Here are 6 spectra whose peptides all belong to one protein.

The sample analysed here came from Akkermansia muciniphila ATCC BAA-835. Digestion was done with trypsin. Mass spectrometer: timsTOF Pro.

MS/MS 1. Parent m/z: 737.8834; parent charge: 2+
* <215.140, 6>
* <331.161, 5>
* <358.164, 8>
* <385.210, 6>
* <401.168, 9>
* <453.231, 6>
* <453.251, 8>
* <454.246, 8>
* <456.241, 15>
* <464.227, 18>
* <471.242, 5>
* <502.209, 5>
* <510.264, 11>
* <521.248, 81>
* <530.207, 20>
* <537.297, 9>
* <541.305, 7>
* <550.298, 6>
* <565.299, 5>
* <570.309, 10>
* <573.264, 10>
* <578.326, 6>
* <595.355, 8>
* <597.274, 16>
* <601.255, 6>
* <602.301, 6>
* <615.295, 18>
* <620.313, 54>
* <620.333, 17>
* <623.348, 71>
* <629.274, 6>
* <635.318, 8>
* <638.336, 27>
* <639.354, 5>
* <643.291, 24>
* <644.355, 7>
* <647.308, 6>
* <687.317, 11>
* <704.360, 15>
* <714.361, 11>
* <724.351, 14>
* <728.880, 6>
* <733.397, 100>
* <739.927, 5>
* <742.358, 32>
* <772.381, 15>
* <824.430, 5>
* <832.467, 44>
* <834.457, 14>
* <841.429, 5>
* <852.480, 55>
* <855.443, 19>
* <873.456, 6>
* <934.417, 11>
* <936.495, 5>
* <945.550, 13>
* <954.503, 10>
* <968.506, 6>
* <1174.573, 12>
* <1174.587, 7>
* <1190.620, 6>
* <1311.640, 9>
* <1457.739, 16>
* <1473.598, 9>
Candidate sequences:
1. GDIDELVLVGGMTR - firm
Explained peaks:
401.17	b4+
464.23	y4+
471.24	int. IDEL
502.21	a5+
521.25	y5+
530.21	b5+
602.30	y6-H2O+
615.30	a6+
620.31	y6+
643.29	b6+
714.36	a7+
724.35	b7-H2O+
728.88	precursor-H2O++
733.40	y7+
742.36	b7+
832.47	y8+
855.44	b8+
936.50	b9-H2O+
945.55	y9+
954.50	b9+

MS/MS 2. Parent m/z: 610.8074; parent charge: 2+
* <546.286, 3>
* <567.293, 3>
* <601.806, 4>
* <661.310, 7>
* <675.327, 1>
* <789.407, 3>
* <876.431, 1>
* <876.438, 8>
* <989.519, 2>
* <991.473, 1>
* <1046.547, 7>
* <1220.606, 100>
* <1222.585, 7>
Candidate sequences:
1. SSGLSKDEIER - firm
Explained peaks:
546.29	y4+
567.29	y10++
601.81	precursor-H2O++
661.31	y5+
675.33	b7+
789.41	y6+
876.44	y7+
989.52	y8+
1046.55	y9+
1220.61	precursor+

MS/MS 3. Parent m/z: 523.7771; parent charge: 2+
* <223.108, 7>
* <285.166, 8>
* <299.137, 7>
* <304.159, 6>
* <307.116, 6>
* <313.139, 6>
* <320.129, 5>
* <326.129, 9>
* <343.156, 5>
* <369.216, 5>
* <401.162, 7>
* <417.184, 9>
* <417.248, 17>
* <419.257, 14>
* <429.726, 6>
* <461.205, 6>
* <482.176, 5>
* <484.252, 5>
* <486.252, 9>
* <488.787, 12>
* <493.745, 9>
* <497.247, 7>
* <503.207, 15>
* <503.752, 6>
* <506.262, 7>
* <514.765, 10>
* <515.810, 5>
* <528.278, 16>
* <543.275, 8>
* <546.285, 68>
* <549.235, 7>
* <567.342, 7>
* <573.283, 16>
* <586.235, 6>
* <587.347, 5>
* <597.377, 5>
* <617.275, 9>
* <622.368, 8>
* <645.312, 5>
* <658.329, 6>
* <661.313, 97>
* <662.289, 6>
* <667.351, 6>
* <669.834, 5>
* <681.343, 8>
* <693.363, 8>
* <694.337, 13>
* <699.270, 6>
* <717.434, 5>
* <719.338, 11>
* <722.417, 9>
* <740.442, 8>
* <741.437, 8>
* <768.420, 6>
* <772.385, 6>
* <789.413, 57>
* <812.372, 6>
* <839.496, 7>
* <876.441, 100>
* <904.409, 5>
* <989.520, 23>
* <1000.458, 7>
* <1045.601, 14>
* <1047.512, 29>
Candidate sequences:
1. GLSKDEIER - firm
Explained peaks:
304.16	y2+
369.22	b4-NH3+
417.25	y3+
429.73	y7-H2O++
486.25	y8-H2O++
514.77	precursor-H2O++
528.28	y4-H2O+
546.29	y4+
661.31	y5+
772.39	y6-NH3+
789.41	y6+
876.44	y7+
989.52	y8+

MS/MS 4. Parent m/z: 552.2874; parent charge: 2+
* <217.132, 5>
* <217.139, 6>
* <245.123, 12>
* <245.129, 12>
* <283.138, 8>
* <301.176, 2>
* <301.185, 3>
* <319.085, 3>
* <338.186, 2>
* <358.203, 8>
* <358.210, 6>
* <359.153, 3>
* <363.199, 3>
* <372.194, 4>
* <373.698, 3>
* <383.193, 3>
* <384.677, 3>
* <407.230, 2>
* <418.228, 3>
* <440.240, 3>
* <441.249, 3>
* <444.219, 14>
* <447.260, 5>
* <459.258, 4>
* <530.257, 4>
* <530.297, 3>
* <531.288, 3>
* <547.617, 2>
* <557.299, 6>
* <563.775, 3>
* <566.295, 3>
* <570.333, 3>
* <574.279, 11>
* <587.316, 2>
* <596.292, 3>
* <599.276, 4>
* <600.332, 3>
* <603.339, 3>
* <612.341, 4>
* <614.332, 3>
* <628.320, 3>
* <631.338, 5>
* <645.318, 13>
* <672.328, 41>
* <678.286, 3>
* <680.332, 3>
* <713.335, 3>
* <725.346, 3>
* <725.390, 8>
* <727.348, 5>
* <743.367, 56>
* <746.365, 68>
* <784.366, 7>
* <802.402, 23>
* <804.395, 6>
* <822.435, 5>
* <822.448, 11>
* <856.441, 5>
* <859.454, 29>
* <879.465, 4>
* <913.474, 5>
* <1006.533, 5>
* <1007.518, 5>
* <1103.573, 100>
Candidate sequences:
1. PFITADASGPK - firm
Explained peaks:
217.13	a2+
245.13	b2+
301.19	y3+
358.21	b3+
359.15	int. TADA
441.25	b4-H2O+
459.26	b4+
530.30	b5+
574.28	y6+
645.32	b6+
746.37	y8+
859.45	y9+
1006.53	y10+
1103.57	precursor+

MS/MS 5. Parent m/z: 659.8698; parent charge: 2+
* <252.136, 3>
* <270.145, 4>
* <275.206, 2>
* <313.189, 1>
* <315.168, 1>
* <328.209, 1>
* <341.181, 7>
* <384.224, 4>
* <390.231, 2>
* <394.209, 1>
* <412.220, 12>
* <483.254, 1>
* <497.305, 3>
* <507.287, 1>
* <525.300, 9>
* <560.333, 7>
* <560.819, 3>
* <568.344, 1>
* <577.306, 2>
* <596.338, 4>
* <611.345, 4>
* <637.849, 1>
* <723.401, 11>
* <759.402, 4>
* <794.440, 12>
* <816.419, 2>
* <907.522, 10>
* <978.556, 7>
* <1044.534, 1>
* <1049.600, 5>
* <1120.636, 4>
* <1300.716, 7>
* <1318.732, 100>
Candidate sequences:
1. PTAAALAYGLDKK - firm
Explained peaks:
252.14	b3-H2O+
270.15	b3+
275.21	y2+
313.19	a4+
315.17	int. TAAA
341.18	b4+
384.22	a5+
390.23	y3+
394.21	b5-H2O+
412.22	b5+
497.31	a6+
507.29	b6-H2O+
525.30	b6+
560.33	y5+
560.82	y11++
568.34	a7+
596.34	b7+
611.35	y12++
723.40	y6+
759.40	b8+
794.44	y7+
816.42	b9+
907.52	y8+
978.56	y9+
1044.53	b11+
1049.60	y10+
1120.64	y11+
1318.73	precursor+

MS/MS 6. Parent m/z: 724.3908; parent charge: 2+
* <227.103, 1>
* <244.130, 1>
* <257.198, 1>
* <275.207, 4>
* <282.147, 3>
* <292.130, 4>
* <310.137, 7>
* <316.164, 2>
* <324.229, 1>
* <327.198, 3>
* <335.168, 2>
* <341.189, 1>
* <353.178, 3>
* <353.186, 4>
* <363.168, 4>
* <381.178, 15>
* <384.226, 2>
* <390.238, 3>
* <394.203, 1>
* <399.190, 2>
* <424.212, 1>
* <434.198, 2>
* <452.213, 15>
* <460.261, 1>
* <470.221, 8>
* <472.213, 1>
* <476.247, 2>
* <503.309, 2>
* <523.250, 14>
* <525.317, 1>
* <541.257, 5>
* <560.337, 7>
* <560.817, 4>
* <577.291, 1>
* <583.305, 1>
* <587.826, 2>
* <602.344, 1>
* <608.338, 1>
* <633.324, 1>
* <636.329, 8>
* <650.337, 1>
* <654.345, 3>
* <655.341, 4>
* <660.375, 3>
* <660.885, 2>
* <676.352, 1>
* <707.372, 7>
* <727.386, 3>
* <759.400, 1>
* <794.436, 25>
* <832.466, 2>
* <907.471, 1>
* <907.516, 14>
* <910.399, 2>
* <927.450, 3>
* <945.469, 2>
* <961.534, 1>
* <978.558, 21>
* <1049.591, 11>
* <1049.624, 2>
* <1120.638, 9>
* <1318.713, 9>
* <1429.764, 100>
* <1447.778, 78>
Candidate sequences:
1. EPTAAALAYGLDKK - firm
Explained peaks:
227.10	b2+
244.13	int. DK
275.21	y2+
292.13	int. AYG
310.14	b3-H2O+
327.20	int. AAAL
381.18	b4-H2O+
390.24	y3+
399.19	b4+
452.21	b5-H2O+
470.22	b5+
503.31	y4+
523.25	b6-H2O+
541.26	b6+
560.34	y5+
560.82	y11++
602.34	y12-H2O++
636.33	b7-H2O+
654.35	b7+
707.37	b8-H2O+
794.44	y7+
907.52	y8+
927.45	b10-H2O+
945.47	b10+
961.53	y9-NH3+
978.56	y9+
1049.59	y10+
1120.64	y11+
1318.71	y13+
1447.78	precursor+

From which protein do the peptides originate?
Chaperone protein DnaK (dnaK, B2UKV6).

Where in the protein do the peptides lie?
EPTAAALAYGLDKK (173-186), PTAAALAYGLDKK (174-186), PFITADASGPK (281-291), GDIDELVLVGGMTR (329-342), SSGLSKDEIER (501-511), GLSKDEIER (503-511).

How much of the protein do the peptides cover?
Out of 642 residues, 50; that is 8%.